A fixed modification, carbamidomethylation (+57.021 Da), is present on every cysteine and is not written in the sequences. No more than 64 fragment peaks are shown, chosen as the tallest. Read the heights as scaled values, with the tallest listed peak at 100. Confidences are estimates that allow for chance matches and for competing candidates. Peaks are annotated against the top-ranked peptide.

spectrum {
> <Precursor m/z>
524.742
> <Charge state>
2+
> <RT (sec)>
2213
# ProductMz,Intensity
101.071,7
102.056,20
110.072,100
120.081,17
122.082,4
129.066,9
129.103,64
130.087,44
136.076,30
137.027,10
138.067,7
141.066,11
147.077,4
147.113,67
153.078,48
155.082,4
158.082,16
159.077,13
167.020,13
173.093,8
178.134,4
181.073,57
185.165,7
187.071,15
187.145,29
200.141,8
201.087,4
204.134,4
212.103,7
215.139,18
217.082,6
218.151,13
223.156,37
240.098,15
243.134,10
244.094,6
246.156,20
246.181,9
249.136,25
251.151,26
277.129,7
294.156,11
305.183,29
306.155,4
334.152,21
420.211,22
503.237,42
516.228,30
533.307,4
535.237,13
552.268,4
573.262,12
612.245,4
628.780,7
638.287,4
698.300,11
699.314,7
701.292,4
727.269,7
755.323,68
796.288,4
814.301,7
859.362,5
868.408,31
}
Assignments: 147.113 y1+ +K | 218.151 y2+ +A | 305.183 y3+ +S | 420.211 y4+ +D | 535.237 y5+ +D | 698.300 y6+ +Y | 755.323 y7+ +G | 868.408 y8+ +I | 181.073 b1+ +[Carbamyl]-H | 294.156 b2+ +I | 129.103 y1-H2O+ | 130.087 y1-NH3+ | 200.141 y2-H2O+ | 153.078 a1+ | 516.228 precursor-NH3++ | 141.066 int(SA-H2O) | 159.077 int(SA) | 110.072 imm H | 136.076 imm Y
Ranked matches:
1. [Carbamyl]-HIGYDDSAK 99%
Mods: carbamylation on the N-terminus
Calculated monoisotopic mass: 1047.4621 Da
Bonds covered: 8 of 8
Taxon: Homo sapiens
Neutral mass: 1047.469 Da

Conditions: organism=Homo sapiens. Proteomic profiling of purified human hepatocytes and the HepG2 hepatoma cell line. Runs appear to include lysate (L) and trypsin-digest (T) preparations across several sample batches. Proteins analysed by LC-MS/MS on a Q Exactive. The digesting enzyme was trypsin. Precursor fragmentation: HCD.